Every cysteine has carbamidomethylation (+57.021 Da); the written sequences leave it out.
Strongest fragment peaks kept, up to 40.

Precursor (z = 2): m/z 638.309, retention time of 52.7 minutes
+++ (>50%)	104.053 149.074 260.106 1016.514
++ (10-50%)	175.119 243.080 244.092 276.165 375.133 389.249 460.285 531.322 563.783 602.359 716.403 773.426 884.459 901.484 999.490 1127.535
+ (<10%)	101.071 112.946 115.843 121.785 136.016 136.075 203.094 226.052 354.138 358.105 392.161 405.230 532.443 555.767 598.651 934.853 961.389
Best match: MQDQGNAAAITR - 99%
Mods: none
Monoisotopic mass: 1274.6037 Da
Matched intensity: 78%
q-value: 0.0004
Protein: Uncharacterized protein (LOC112276417, A9SPH7)
Residues the ladder does not order: M1-Q2
Fragment matches: imm. Q 101.071, imm. M 104.053, y1 175.119, b2-17 243.080, internal QD 244.092, b2 260.106, y2 276.165, b3-17 358.105, b3 375.133, y3 389.249, y4 460.285, y5 531.322, y11-18(2+) 563.783, y6 602.359, y7 716.403, y8 773.426, y9-17 884.459, y9 901.484, y10-17 999.490, y10 1016.514, y11-17 1127.535

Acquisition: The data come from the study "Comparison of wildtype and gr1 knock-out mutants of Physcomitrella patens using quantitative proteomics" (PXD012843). Sample origin: Physcomitrium patens. Conditions of this sample: material: protonema; treatment: low light; mixed genotypes: wild type background (plastid roGFP2 sensor line) and gr1 knockout. Protein cleavage by trypsin. Acquired on Q Exactive with HCD.